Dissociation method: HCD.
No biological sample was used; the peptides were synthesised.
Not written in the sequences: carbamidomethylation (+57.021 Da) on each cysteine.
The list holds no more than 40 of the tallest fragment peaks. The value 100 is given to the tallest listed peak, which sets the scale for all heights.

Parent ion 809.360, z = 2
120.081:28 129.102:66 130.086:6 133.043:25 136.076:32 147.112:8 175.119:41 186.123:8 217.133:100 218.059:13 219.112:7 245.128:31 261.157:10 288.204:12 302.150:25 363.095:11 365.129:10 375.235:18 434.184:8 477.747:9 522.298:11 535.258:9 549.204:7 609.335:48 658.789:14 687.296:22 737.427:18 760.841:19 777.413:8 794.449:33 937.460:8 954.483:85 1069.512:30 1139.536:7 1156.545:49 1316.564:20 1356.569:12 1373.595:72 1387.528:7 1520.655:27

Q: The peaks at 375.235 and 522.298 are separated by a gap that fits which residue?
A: Taking the difference yields 147.063, in agreement with phenylalanine (F), residue mass 147.068.

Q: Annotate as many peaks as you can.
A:
175.119  y1 +R
288.204  y2 +L
375.235  y3 +S
522.298  y4 +F
609.335  y5 +S
737.427  y6 +K
794.449  y7 +G
954.483  y8 +C
477.747  y8^2+
1069.512  y9 +D
535.258  y9^2+
1156.545  y10 +S
1316.564  y11 +C
658.789  y11^2+
1373.595  y12 +G
687.296  y12^2+
1520.655  y13 +F
760.841  y13^2+
245.128  b2 +PF
302.150  b3 +G
549.204  b5 +CS
777.413  y7-NH3
937.460  y8-NH3
1139.536  y10-NH3
1356.569  y12-NH3
217.133  a2
186.123  internal GK
218.059  internal GC
363.095  internal CSD
365.129  internal FGC
120.081  immonium F
133.043  immonium C(cam)

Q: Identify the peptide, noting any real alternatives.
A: PFGCSDCGKSFSLR, secure, 99%

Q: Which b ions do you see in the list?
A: b2, b3 and b5.

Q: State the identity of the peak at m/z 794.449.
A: The signal at m/z 794.449 is annotated y7: the last 7 residues (GKSFSLR), charge 1+.